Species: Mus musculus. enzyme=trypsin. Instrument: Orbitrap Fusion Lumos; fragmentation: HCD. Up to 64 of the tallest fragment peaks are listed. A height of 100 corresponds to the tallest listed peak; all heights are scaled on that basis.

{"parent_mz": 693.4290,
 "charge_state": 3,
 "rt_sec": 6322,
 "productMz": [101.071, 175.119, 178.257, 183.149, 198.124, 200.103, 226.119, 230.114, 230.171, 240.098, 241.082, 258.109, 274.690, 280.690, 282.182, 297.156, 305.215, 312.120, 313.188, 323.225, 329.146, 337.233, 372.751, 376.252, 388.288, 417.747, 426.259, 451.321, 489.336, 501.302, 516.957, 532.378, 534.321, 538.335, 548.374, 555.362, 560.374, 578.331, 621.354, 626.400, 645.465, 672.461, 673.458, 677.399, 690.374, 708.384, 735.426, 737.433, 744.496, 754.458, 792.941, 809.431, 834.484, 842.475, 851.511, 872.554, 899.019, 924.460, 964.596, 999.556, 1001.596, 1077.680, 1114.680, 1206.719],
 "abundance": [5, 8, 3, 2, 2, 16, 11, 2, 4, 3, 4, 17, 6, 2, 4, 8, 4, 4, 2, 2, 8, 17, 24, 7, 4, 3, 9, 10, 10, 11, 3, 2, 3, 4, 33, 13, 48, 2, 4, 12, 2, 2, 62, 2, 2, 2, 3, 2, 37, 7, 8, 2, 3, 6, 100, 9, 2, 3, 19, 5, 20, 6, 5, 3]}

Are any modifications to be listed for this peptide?
Modified: yes (a TMTpro tag on the N-terminus).

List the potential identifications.
[TMTpro]-ALALAQEILPQAPIAVR
Match probability: 99%

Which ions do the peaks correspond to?
- y1, 175.119
- y5, 555.362
- y6, 626.400
- y7, 754.458
- y8, 851.511
- y8^2+, 426.259
- y9, 964.596
- y10, 1077.680
- y11, 1206.719
- b1, 376.252
- b2, 489.336
- b3, 560.374
- b4, 673.458
- b5, 744.496
- b6, 872.554
- b7, 1001.596
- b8, 1114.680
- y5-NH3, 538.335
- y7-NH3, 737.433
- y8-NH3, 834.484
- y8-NH3^2+, 417.747
- a3, 532.378
- a4, 645.465
- int. PQ-CO, 198.124
- int. AQ, 200.103
- int. PQ, 226.119
- int. QE-CO, 230.114
- int. QE-H2O, 240.098
- int. QE, 258.109
- int. API, 282.182
- int. PQA, 297.156
- int. LAQ, 313.188
- int. AQE, 329.146
- int. PQAPIA, 578.331
- imm. Q, 101.071
- cleaved tag, 305.215

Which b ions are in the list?
b1, b2, b3, b4, b5, b6, b7 and b8.